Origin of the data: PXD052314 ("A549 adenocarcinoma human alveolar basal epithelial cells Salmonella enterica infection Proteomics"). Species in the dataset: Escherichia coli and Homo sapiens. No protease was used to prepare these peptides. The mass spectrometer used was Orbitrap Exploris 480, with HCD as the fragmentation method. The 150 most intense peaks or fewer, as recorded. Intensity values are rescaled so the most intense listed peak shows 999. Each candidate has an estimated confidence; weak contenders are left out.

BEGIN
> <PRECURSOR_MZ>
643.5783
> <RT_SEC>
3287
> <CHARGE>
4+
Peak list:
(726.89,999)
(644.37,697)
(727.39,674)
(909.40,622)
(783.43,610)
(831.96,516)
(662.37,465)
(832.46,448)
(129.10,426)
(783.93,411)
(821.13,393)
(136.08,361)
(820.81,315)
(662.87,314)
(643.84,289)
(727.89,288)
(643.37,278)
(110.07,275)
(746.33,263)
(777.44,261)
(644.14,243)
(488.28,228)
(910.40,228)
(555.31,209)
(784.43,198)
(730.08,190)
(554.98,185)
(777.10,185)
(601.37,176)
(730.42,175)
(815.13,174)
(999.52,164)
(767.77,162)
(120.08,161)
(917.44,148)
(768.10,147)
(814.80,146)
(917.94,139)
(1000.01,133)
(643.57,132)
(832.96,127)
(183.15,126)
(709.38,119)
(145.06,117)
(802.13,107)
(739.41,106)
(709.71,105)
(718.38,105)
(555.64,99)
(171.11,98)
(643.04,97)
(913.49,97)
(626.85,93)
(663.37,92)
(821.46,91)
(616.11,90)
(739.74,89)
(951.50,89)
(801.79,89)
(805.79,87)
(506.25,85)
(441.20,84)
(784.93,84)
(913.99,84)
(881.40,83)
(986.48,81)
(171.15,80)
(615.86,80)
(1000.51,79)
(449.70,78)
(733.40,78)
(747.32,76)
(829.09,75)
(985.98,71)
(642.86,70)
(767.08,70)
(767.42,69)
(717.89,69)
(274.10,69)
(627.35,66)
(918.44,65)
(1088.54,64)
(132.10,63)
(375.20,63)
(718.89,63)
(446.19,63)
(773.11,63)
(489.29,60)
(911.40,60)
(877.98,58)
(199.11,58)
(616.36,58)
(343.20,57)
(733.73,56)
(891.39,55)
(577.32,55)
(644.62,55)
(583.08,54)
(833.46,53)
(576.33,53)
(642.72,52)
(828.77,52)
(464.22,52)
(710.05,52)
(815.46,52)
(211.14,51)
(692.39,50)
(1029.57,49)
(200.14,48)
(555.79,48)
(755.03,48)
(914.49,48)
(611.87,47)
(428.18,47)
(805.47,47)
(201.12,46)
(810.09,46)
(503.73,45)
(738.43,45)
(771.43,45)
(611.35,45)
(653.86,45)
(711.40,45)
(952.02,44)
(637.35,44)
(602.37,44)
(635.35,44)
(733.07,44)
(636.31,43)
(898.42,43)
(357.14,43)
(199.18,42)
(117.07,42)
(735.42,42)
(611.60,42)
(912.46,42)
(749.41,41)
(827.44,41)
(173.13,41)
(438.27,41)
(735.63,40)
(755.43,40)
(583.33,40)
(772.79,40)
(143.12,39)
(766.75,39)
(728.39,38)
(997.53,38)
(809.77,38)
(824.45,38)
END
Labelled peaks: 375.20 (y3+) | 488.28 (y4+) | 601.37 (y5+) | 738.43 (y6+) | 997.53 (y8+) | 577.32 (y9++) | 626.85 (y10++) | 662.37 (y11++) | 726.89 (y12++) | 783.43 (y13++) | 831.96 (y14++) | 554.98 (y14+++) | 913.49 (y15++) | 999.52 (y17++) | 709.38 (y18+++) | 733.07 (y19+++) | 766.75 (y20+++) | 809.77 (y21+++) | 828.77 (y22+++) | 145.06 (b2+) | 274.10 (b3+) | 446.19 (b5+) | 746.33 (b8+) | 909.40 (b9+) | 503.73 (b10++) | 917.44 (b17++) | 985.98 (b18++) | 653.86 (y11-NH3++) | 717.89 (y12-H2O++) | 718.38 (y12-NH3++) | 357.14 (b4-H2O+) | 428.18 (b5-H2O+) | 891.39 (b9-H2O+) | 117.07 (a2+) | 881.40 (a9+) | 143.12 (internal AV-CO) | 171.11 (internal AV) | 183.15 (internal PL-CO) | 200.14 (internal AK) | 211.14 (internal PL) | 464.22 (internal KGDY) | 110.07 (Imm-H) | 136.08 (Imm-Y) | 489.29 (y4+ 13C) | 555.31 (y14+++ 13C) | 555.64 (y14+++ 13C2) | 602.37 (y5+ 13C) | 627.35 (y10++ 13C) | 662.87 (y11++ 13C) | 663.37 (y11++ 13C2) | 709.71 (y18+++ 13C) | 710.05 (y18+++ 13C2) | 718.89 (y12-NH3++ 13C) | 727.39 (y12++ 13C) | 727.89 (y12++ 13C2) | 728.39 (y12++ 13C3) | 733.40 (y19+++ 13C) | 733.73 (y19+++ 13C2) | 767.08 (y20+++ 13C) | 783.93 (y13++ 13C) | 784.43 (y13++ 13C2) | 784.93 (y13++ 13C3) | 810.09 (y21+++ 13C) | 832.46 (y14++ 13C) | 832.96 (y14++ 13C2) | 833.46 (y14++ 13C3) | 910.40 (b9+ 13C) | 911.40 (b9+ 13C2) | 913.99 (y15++ 13C) | 914.49 (y15++ 13C2) | 917.94 (b17++ 13C) | 918.44 (b17++ 13C2) | 986.48 (b18++ 13C) | 1000.01 (y17++ 13C) | 1000.51 (y17++ 13C2)
Best candidate: SGETAKGDYPLEAVRMQHLIARE
Reliability: 99%
Molecular formula: C110H179N33O36S
Matched intensity: 60%
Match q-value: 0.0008
Protein: Pyruvate kinase PKM (PKM, P14618)
Protein's organism: Homo sapiens
Measured neutral mass: 2570.284 Da
Order not shown by the fragments: G7-D8, M16-Q17, A21-E23